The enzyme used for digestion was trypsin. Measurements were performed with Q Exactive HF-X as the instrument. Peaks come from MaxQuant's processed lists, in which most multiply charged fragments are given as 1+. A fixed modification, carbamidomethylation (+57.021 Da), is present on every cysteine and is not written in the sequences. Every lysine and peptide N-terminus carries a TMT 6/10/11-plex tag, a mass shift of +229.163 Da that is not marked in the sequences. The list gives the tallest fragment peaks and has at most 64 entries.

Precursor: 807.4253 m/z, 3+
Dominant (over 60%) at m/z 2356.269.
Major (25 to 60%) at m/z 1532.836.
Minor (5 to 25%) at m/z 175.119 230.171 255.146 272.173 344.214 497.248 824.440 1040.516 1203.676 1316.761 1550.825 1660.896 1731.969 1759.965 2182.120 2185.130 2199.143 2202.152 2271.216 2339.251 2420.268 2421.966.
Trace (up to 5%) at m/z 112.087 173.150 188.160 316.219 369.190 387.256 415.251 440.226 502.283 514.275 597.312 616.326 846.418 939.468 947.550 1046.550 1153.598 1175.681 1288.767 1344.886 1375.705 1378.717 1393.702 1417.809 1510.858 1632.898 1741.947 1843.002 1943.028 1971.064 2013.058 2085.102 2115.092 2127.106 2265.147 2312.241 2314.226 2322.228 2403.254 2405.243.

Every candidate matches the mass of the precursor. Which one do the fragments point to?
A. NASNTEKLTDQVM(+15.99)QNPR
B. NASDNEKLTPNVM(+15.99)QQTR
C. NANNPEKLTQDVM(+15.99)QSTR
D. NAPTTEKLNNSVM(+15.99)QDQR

Option A. Matched b and y ions stand at 14 for A, 5 for B, 4 for C and 3 for D.

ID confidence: 99%
Matched peaks: 112.087 immonium R-NH3, 175.119 y1, 230.171 tag ion, 255.146 y2-NH3, 272.173 y2, 316.219 a1, 344.214 b1, 369.190 y3-NH3, 387.256 a2, 415.251 b2, 497.248 y4-NH3, 502.283 b3, 514.275 y4, 597.312 y5-CH4SO, 616.326 b4, 824.440 y7-CH4SO, 846.418 b6, 939.468 y8-CH4SO, 1040.516 y9-CH4SO, 1153.598 y10-CH4SO, 1175.681 a7, 1203.676 b7, 1288.767 a8, 1316.761 b8, 1417.809 b9, 1510.858 y11-CH4SO, 1532.836 b10, 1632.898 a11, 1660.896 b11, 1731.969 a12, 1741.947 b12-H2O, 1759.965 b12, 1843.002 b13-CH4SO, 1971.064 b14-CH4SO, 2013.058 y16-CH4SO, 2085.102 b15-CH4SO, 2420.268 precursor